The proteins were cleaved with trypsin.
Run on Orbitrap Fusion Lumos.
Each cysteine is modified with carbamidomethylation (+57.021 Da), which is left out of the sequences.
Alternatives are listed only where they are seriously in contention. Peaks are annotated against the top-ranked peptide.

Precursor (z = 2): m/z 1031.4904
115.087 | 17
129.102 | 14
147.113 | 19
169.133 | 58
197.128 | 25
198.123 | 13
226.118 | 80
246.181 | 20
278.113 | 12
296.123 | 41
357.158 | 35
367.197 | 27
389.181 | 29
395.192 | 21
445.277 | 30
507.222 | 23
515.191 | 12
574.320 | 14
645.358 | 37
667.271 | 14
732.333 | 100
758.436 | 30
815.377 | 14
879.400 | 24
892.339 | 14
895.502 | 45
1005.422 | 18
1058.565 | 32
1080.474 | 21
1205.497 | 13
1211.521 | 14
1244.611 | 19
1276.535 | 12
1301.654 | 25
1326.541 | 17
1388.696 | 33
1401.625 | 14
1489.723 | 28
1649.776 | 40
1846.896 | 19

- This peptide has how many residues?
  Number of residues: 18.

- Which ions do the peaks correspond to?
  y1 (147.113), y2 (246.181), y4 (445.277), y5 (574.320), y6 (645.358), y7 (758.436), y8 (895.502), y9 (1058.565), y11 (1301.654), y12 (1388.696), y14 (1649.776), y1-H2O (129.102), b3-H2O (296.123), b4-H2O (395.192), int(PVC) (357.158)

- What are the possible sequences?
  ESPVCTSGWYHLAEAQVK, 99%

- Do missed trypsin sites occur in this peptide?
  Count: 0.